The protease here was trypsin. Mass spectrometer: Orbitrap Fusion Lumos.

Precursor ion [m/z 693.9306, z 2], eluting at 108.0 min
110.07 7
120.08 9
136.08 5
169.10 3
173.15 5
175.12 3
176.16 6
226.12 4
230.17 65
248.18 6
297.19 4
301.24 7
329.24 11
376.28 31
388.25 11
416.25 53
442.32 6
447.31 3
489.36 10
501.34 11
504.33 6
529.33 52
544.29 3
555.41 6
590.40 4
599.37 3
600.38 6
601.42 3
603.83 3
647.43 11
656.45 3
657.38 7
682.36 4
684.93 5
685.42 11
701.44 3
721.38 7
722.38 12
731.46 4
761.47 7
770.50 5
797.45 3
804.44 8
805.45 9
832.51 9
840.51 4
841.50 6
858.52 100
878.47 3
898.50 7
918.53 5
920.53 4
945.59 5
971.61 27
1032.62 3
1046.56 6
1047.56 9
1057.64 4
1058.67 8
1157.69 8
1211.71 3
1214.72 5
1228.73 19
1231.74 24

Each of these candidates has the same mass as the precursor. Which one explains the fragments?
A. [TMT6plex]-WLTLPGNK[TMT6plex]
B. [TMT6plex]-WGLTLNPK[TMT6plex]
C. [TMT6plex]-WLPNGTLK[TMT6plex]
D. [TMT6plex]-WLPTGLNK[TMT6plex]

Answer: C, [TMT6plex]-WLPNGTLK[TMT6plex]. Series b and y, matched ions: 6 for A, 3 for B, 11 for C and 6 for D.

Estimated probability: 99%
Assigned peaks: {"cleaved tag": 230.17, "y1+": 376.28, "a1+": 388.25, "b1+": 416.25, "y2+": 489.36, "a2+": 501.34, "b2+": 529.33, "y3+": 590.40, "y4+": 647.43, "parent-H2O++": 684.93, "parent-NH3++": 685.42, "y5+": 761.47, "b5+": 797.45, "y6-H2O+": 840.51, "y6-NH3+": 841.50, "y6+": 858.52, "b6+": 898.50, "y7+": 971.61}
Probable co-eluting peptide: [TMT6plex]-QGEIFLLPAGVPHSPQR, 3+, precursor 692.39. Ions: y1+ 175.12, b3+ 544.29, b4+ 657.38, y6+ 721.38, b5+ 804.44